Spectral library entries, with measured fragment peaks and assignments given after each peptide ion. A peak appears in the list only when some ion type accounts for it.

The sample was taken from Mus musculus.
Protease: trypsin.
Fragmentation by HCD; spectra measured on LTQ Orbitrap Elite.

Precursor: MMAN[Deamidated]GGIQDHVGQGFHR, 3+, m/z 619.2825
120.081 [151] [imm F]
158.093 [87] [y1-NH3]
171.113 [57] [internal GI]
175.119 [628] [y1]
187.072 [77] [internal AN[Deamidated]]
230.076 [66] [internal N[Deamidated]GG]
235.093 [980] [a2]
244.091 [85] [internal QD]
263.088 [459] [b2]
312.180 [135] [y2]
334.126 [86] [b3]
469.242 [159] [y8 2+]
516.270 [188] [y4]
581.779 [96] [y10-H2O 2+]
582.277 [189] [y10-NH3 2+]
590.787 [71] [y10 2+]
644.330 [74] [y5]
647.322 [120] [y11 2+]
675.844 [116] [y12 2+]
695.347 [120] [y13-H2O 2+]
701.349 [779] [y6]
704.348 [713] [y13 2+]
753.357 [179] [y14-NH3 2+]
761.861 [758] [y14 2+]
788.375 [219] [y15-H2O 2+]
788.870 [242] [y15-NH3 2+]
797.379 [999] [y15 2+]
800.417 [303] [y7]
862.893 [305] [y16 2+]
937.474 [391] [y8]
1052.501 [261] [y9]
1180.558 [198] [y10]
Confidence: very high, 99%

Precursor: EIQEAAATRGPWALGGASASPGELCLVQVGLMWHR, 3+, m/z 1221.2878
155.081 [78] [internal GP]
159.077 [72] [internal AS]
175.119 [300] [y1]
215.139 [219] [a2]
225.124 [98] [b2-H2O]
242.150 [174] [internal IQ]
258.108 [283] [internal QE]
284.124 [303] [internal PGE]
312.177 [239] [y2]
329.145 [151] [internal QEA]
353.182 [257] [b3-H2O]
371.195 [132] [b3]
397.210 [164] [internal PGEL]
482.224 [152] [b4-H2O]
498.258 [357] [y3]
553.260 [180] [b5-H2O]
571.277 [130] [b5]
613.303 [168] [internal PGELCL]
629.299 [216] [y4]
642.322 [229] [b6]
655.821 [98] [b12 2+]
682.845 [114] [b13-NH3 2+]
691.347 [145] [b13 2+]
713.354 [160] [b7]
799.403 [999] [y6]
840.432 [136] [b17 2+]
869.447 [832] [y15 2+]
898.468 [515] [y7]
910.460 [108] [b19-H2O 2+]
912.969 [227] [y16 2+]
953.966 [171] [b20-H2O 2+]
970.491 [259] [b9]
1026.539 [883] [y8]
1027.528 [682] [b10]
1106.553 [92] [b11-H2O]
1125.594 [462] [y9]
1215.603 [257] [precursor-NH3 3+]
1238.680 [272] [y10]
1310.648 [352] [b12]
1341.691 [496] [y11]
1364.680 [111] [b13-NH3]
1365.675 [120] [b13-NH3 13C]
1381.675 [337] [b13]
1454.780 [349] [y12]
1494.770 [376] [b14]
1640.831 [132] [y14]
1641.844 [152] [y14 13C]
1679.847 [164] [b17]
1737.882 [936] [y15]
1824.906 [224] [y16]
1837.919 [203] [b19]
1896.957 [189] [a20]
1924.923 [329] [b20]
Confidence: very high, 99%

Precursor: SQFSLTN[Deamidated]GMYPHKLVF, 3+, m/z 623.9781
120.081 [324] [imm F]
136.076 [375] [imm Y]
166.087 [103] [y1]
199.071 [100] [b2-NH3]
216.098 [999] [b2]
265.156 [84] [y2]
363.168 [116] [b3]
363.216 [68] [internal PHK]
370.728 [78] [y6 2+]
476.302 [94] [internal PHKL]
546.285 [83] [y9 2+]
575.371 [167] [internal PHKLV]
643.390 [77] [y5]
654.333 [244] [y11 2+]
710.878 [92] [y12 2+]
740.450 [327] [y6]
745.390 [158] [y13-H2O 2+]
754.390 [102] [y13 2+]
827.927 [175] [y14 2+]
828.427 [197] [y14 2+ 13C]
886.488 [84] [y7-NH3]
903.510 [106] [y7]
1091.592 [96] [y9]
1206.606 [138] [y10]
1307.664 [127] [y11]
Confidence: very high, 98%